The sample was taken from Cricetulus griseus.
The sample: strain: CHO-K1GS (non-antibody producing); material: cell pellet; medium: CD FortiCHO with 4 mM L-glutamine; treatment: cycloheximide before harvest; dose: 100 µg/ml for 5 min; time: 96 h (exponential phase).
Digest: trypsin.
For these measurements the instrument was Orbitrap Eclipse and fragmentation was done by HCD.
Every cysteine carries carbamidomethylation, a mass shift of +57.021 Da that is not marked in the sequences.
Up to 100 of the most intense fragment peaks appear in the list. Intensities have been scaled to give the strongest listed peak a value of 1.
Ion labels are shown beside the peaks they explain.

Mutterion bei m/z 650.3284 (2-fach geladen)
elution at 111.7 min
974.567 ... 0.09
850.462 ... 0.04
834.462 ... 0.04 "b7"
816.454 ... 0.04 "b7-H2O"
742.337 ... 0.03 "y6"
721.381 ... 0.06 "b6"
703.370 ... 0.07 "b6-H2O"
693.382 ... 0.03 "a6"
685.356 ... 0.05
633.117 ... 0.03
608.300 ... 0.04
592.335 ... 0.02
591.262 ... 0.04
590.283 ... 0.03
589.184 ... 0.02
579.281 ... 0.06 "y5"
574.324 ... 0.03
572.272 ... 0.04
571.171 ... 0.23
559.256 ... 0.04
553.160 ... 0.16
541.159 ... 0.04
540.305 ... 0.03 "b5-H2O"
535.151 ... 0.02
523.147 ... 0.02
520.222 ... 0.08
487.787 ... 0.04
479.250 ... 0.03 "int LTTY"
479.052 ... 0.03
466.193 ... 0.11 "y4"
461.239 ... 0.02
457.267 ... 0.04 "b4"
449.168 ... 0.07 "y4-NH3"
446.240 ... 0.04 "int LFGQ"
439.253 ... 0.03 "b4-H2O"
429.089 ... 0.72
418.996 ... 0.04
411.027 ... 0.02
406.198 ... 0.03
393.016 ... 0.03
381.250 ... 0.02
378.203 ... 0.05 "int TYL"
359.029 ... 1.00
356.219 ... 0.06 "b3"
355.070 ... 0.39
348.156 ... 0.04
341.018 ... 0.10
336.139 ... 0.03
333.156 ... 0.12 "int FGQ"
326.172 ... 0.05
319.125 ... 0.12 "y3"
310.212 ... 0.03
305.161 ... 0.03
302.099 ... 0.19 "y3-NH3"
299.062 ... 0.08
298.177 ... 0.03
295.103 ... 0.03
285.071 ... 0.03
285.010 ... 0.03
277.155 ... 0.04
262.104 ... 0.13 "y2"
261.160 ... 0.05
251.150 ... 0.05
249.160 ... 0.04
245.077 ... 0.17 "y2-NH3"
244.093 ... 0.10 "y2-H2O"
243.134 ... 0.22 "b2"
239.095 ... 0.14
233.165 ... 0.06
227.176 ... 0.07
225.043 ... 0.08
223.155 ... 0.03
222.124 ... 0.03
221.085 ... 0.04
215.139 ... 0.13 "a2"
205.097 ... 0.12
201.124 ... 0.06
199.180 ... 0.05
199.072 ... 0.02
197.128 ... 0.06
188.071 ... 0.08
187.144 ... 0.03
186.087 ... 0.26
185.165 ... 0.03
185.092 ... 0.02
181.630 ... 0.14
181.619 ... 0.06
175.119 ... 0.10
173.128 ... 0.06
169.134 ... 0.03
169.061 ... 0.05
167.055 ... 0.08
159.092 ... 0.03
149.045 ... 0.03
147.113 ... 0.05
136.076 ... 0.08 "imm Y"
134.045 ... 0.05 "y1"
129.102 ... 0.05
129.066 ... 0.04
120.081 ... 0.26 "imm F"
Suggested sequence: LELTTYLFGQD
Reliability: 0.99
Matched intensity: 28% | Bonds covered: 9 of 10 | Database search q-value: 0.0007 | Organism: Cricetulus griseus | Precursor neutral mass: 1298.642 Da | Order taken from the database: L1-E2